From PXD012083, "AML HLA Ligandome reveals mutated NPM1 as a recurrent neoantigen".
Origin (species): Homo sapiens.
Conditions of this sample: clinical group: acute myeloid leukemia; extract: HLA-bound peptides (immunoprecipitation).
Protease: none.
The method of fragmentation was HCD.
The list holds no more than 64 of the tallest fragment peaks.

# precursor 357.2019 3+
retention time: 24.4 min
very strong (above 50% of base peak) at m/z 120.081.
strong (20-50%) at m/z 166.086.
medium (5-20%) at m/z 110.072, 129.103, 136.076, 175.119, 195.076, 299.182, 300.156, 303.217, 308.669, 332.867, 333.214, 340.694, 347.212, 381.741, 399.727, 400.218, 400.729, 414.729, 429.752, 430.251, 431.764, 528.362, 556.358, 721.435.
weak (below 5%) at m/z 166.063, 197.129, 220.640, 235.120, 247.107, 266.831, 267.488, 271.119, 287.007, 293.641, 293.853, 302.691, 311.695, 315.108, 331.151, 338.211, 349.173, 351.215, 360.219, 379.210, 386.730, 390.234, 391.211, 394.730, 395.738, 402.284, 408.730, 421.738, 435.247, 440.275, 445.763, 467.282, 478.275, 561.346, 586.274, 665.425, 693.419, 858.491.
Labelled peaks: y1 at 166.086, y6 at 721.435, y7 at 858.491, y7++ at 429.752, y8++ at 478.275, b2-NH3 at 195.076, b3-H2O at 331.151, b5-NH3++ at 308.669, b7-NH3++ at 408.730, int(PH) at 235.120, Imm-H at 110.072, Imm-F at 120.081
Candidate: NPHKRISAF
How sure: confident
PTMs: none; Intensity explained: 43%; From protein: Cyclin-dependent kinase 4 (CDK4, P11802); Stretches of unproven order: K4-A8